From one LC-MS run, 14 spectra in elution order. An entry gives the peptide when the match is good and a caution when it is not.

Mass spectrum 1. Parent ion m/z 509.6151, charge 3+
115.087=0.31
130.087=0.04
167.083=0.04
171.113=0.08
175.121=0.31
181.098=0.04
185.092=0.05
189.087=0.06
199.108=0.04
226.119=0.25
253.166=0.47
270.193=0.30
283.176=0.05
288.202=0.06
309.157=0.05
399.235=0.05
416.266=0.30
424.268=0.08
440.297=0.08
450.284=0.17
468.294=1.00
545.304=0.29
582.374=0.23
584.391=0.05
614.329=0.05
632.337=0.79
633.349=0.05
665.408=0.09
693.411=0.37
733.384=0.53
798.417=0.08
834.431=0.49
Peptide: LRPTPQTTSEQLR
Conf.: confident, 99%
Error: +1.4 ppm
Peak assignments: internal PT-CO 171.113; y1 175.121; internal PT-H2O 181.098; internal TS 189.087; internal PT 199.108; internal PQ 226.119; b2-NH3 253.166; b2 270.193; b5 2+ 283.176; y2 288.202; y3-NH3 399.235; y3 416.266; a4 440.297; b4-H2O 450.284; b4 468.294; y4 545.304; y5-H2O 614.329; y5 632.337; a6 665.408; b6 693.411; y6 733.384; y7 834.431

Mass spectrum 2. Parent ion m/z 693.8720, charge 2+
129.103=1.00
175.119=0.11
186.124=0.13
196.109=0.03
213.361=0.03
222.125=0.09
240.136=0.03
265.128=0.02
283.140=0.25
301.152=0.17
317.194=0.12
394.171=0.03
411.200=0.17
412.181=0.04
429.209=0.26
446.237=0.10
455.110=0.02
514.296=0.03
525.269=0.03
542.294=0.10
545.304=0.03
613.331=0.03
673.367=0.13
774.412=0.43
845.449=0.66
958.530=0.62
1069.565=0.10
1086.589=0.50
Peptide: DGKQLATQVEAAR
Conf.: confident, 99%
Error: +2.3 ppm
Peak assignments: y1 175.119; internal GK 186.124; b3-H2O 283.140; b3 301.152; y3 317.194; b4-H2O 411.200; b4-NH3 412.181; b4 429.209; y4 446.237; a5 514.296; b5-NH3 525.269; b5 542.294; y5 545.304; b6 613.331; y6 673.367; y7 774.412; y8 845.449; y9 958.530; y10-NH3 1069.565; y10 1086.589

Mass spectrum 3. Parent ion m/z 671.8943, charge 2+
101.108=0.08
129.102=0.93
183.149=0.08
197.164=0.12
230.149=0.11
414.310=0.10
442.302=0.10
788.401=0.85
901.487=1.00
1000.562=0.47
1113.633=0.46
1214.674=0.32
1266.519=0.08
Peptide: KTLVLGSNGQLGR
Conf.: probable, 90%
Error: +0.9 ppm
Peak assignments: a1 101.108; b2 230.149; a4 414.310; b4 442.302; y8 788.401; y9 901.487; y10 1000.562; y11 1113.633; y12 1214.674

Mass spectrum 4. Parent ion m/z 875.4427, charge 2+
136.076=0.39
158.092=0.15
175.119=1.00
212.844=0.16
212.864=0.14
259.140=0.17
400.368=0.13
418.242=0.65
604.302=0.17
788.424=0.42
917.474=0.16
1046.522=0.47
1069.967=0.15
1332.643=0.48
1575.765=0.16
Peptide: IAYEAREEALGEAATR
Conf.: probable, 90%
Error: +0.9 ppm
Peak assignments: Y immonium 136.076; y1-NH3 158.092; y1 175.119; y2-NH3 259.140; y4 418.242; y6 604.302; y8 788.424; y9 917.474; y10 1046.522; b12 1332.643; b15 1575.765

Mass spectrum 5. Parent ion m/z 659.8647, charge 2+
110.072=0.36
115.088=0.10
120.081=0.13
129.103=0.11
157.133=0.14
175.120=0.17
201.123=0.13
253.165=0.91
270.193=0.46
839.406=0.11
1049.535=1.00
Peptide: LRPLAASFGSSGR
Conf.: probable, 90%
Error: -0.4 ppm
Peak assignments: F immonium 120.081; y1 175.120; b2-NH3 253.165; b2 270.193; y9 839.406; y11 1049.535

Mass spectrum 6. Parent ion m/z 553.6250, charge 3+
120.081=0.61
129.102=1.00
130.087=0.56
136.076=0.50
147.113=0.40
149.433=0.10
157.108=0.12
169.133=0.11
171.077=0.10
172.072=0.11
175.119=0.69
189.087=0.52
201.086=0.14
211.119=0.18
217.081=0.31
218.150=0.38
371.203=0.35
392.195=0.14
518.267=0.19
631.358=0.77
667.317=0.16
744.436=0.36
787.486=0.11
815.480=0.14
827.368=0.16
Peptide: RVDFLIAPDDDARR
Conf.: probable, 90%
Error: -0.3 ppm
Peak assignments: F immonium 120.081; y1-H2O 157.108; y1 175.119; b3 371.203; b4 518.267; b5 631.358; b6 744.436; a7 787.486; b7 815.480; y7-NH3 827.368

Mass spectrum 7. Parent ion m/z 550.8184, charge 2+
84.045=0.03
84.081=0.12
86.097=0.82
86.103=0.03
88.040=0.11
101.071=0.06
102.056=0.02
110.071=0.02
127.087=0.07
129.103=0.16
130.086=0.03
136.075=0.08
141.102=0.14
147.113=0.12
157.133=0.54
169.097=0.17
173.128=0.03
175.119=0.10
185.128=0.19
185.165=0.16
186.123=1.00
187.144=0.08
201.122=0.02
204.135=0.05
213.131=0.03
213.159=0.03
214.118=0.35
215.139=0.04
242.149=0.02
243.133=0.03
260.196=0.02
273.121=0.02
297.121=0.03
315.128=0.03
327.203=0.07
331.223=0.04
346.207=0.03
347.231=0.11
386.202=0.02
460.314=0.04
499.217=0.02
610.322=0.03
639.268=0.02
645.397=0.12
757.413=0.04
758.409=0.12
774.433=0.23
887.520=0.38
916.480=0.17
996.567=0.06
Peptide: NVIEGQLSLK
Conf.: confident, 99%
Error: -1.3 ppm
Peak assignments: E-H2O immonium 84.045; K-NH3 immonium 84.081; L/I immonium 86.097; Q immonium 101.071; E immonium 102.056; y1-H2O 129.103; y1-NH3 130.086; y1 147.113; internal LS-CO 173.128; internal VI-CO 185.165; a2 186.123; internal LS 201.122; internal VI 213.159; b2 214.118; internal IE-CO 215.139; internal QL 242.149; internal IE 243.133; y2 260.196; internal EGQ-H2O 297.121; internal EGQ 315.128; b3 327.203; y3 347.231; internal GQLS 386.202; y4 460.314; y6 645.397; y7-NH3 757.413; y7 774.433; y8 887.520

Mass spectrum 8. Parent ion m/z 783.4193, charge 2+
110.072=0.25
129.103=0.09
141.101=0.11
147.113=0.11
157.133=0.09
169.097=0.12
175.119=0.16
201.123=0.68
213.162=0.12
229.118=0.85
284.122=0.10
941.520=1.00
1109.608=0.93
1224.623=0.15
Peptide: DLIDPAPGATAQGIAR
Conf.: probable, 90%
Error: +2.0 ppm
Peak assignments: internal PA-CO 141.101; internal PA 169.097; y1 175.119; a2 201.123; b2 229.118; internal DPA 284.122; y10 941.520; y12 1109.608; y13 1224.623

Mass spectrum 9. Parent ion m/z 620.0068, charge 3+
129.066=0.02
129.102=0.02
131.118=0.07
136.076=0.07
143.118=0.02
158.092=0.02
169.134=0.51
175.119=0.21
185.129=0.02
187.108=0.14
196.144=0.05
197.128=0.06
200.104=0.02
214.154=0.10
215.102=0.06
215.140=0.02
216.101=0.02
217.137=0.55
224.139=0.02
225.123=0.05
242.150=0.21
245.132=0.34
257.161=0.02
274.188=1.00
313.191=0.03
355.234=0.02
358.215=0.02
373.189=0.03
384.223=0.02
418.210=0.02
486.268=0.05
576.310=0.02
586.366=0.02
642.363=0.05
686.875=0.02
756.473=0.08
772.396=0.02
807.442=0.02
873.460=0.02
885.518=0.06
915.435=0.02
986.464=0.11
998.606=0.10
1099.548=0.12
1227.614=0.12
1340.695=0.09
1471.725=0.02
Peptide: LMIQLAAQFAERPDVR
Conf.: probable, 90%
Error: +2.9 ppm
Peak assignments: y1-NH3 158.092; y1 175.119; internal LA 185.129; internal DV-CO 187.108; internal AQ 200.104; internal IQ-CO 214.154; internal DV 215.102; a2 217.137; internal IQ 242.150; b2 245.132; y2-NH3 257.161; y2 274.188; internal IQL 355.234; b3 358.215; internal MIQ 373.189; internal QLAA 384.223; internal AAQF 418.210; y5 642.363; b12 2+ 686.875; y14 2+ 807.442

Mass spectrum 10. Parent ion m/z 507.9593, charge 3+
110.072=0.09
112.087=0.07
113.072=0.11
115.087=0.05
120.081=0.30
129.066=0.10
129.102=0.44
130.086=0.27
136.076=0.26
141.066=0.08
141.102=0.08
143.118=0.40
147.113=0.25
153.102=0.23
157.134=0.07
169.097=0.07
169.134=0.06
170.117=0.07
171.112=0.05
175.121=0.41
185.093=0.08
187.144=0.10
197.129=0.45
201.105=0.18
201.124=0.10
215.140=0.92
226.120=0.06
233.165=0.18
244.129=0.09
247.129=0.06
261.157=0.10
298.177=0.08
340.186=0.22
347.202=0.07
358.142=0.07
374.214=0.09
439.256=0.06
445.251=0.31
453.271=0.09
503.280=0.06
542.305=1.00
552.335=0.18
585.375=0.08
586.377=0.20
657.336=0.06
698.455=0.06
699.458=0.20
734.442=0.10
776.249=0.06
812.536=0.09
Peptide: VPLELVTIDPAAQR
Conf.: confident, 99%
Error: -0.1 ppm
Peak assignments: R-NH3 immonium 112.087; a2 169.134; y1 175.121; b2 197.129; internal PLE 340.186; y3 374.214; b4 439.256; y4 445.251; internal PLEL 453.271; y5 542.305; b5 552.335; y6 657.336; b7-H2O 734.442

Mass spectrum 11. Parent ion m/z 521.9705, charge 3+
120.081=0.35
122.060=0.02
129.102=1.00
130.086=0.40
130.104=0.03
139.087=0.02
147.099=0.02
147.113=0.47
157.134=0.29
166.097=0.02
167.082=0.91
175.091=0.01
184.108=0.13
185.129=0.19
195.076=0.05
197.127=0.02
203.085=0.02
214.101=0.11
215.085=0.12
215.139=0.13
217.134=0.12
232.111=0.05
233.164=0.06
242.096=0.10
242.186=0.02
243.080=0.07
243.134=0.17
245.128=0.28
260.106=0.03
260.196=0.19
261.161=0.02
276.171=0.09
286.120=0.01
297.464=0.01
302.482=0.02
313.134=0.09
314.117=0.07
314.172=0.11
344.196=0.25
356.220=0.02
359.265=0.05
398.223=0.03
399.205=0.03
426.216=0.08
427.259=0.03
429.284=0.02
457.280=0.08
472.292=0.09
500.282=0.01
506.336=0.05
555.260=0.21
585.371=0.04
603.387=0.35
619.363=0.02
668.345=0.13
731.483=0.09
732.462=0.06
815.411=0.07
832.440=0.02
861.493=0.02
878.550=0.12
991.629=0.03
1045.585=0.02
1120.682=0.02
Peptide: QMALELFKPFVIK
Conf.: confident, 99%
Error: +0.1 ppm
Peak assignments: F immonium 120.081; y1-H2O 129.102; y1-NH3 130.086; y1-H2O isotope 130.104; y1 147.113; a2 232.111; b2-H2O 242.096; y2-H2O 242.186; b2-NH3 243.080; b2 260.106; y2 260.196; b3-H2O 313.134; b3-NH3 314.117; internal ALE 314.172; internal PFV 344.196; internal LEL 356.220; y3 359.265; b4-H2O 426.216; internal PFVI 457.280; internal KPFV 472.292; y4 506.336; b5-H2O 555.260; y5 603.387; b6-H2O 668.345; y6 731.483; b7-H2O 815.411; y7 878.550; y8 991.629; y9 1120.682

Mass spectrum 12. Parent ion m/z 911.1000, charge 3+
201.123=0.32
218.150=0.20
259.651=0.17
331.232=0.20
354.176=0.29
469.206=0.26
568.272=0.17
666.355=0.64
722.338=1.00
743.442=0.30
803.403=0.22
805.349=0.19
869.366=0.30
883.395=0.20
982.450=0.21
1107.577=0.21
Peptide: SIADGEFPKWDLYVQIM(+15.99)PYDEAK
Conf.: possible, 60%
Next best: none of these, possible, 40%
Peak assignments: b2 201.123; y2 218.150; y6 722.338; internal PKWDLY 803.403; y7 869.366; y8 982.450

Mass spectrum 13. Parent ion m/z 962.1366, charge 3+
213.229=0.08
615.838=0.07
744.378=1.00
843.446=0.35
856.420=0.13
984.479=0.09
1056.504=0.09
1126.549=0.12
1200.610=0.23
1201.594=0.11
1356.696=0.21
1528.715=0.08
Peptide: GDRDELAVQAAC(+57.02)ELGVDEIVPWQASR
Conf.: probable, 90%
Error: +2.0 ppm
Peak assignments: y6 744.378; y7 843.446; b8 856.420; b9 984.479; b11 1126.549; y10 1200.610; y12 1356.696; b14 1528.715

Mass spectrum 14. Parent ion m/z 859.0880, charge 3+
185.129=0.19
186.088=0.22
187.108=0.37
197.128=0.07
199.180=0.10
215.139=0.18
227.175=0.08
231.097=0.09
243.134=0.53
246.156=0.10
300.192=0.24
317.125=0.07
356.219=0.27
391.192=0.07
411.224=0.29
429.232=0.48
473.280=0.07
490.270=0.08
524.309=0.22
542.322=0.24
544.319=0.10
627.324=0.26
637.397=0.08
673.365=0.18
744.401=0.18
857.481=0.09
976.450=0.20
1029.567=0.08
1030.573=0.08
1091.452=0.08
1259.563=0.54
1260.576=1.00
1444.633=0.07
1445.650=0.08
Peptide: SVVELILTEM(+15.99)GQPADAYDHVTDR
Conf.: probable, 90%
Error: +5.8 ppm
Peak assignments: b2 187.108; internal ELI 356.219; y3 391.192; y4 490.270; y5 627.324; y8 976.450; y11 1259.563; y13 1444.633

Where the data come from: Taxonomy: Microbacterium sp. The sample: strain: HG3. Digestion protease: trypsin. Source instrument: Q Exactive HF.